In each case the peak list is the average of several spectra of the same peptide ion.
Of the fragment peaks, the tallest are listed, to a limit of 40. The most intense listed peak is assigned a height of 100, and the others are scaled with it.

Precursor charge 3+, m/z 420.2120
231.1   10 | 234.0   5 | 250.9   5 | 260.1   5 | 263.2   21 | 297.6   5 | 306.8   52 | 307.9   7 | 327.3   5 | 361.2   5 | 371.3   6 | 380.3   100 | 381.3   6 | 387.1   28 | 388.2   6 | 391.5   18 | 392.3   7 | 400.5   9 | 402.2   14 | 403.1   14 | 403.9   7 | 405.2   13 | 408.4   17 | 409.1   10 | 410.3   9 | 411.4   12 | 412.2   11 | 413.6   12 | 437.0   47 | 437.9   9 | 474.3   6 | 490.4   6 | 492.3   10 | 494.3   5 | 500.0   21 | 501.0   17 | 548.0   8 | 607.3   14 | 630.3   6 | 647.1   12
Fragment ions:
263.2 y5 2+
306.8 y6 2+
380.3 y7 2+
437.0 y8 2+
387.1 b3
500.0 b4
647.1 b5
411.4 b7 2+
402.2 b7-H2O 2+
388.2 b3 isotope
Proposed sequence: E[Glu->pyro-Glu]FQLFSSPHGK
How sure: high
PTMs: cyclisation to pyroglutamate on E1
Formula: C59H83N15O16
Explained intensity: 54%
Bond coverage: 5 of 10
Species: Homo sapiens
Stretches of unproven order: E1-Q3, P8-K11

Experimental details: The biological source of the sample is Homo sapiens. Precursor fragmentation: CID. Fragments were measured at unit resolution, so match them within 0.5 m/z.